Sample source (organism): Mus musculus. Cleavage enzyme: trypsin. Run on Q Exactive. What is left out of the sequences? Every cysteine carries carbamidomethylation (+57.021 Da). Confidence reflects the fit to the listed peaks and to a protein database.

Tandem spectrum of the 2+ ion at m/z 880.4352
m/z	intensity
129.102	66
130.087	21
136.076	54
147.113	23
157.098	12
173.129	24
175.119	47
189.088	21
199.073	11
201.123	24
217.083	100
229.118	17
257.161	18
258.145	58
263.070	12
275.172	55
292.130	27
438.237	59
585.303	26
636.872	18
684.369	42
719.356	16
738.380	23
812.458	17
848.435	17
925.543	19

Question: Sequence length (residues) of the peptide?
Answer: Peptide length = 14 residues.

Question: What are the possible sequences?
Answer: SEIDM[+15.9949]NEIKVFYQK [very high, 99%]

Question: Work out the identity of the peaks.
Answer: y1-H2O+ 129.102; y1-NH3+ 130.087; immonium Y 136.076; y1+ 147.113; a2+ 189.088; b2-H2O+ 199.073; internal ID-CO 201.123; b2+ 217.083; internal ID 229.118; y2-H2O+ 257.161; y2-NH3+ 258.145; internal DM[+15.9949] 263.070; y2+ 275.172; internal YQ 292.130; y3+ 438.237; y4+ 585.303; y5+ 684.369; y6+ 812.458; precursor-CH4SO++ 848.435; y7+ 925.543

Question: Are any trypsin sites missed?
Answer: 1, on the C-terminal side of K9.

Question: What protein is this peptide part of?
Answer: Annexin A1 (Anxa1, P10107), residues 304 to 317.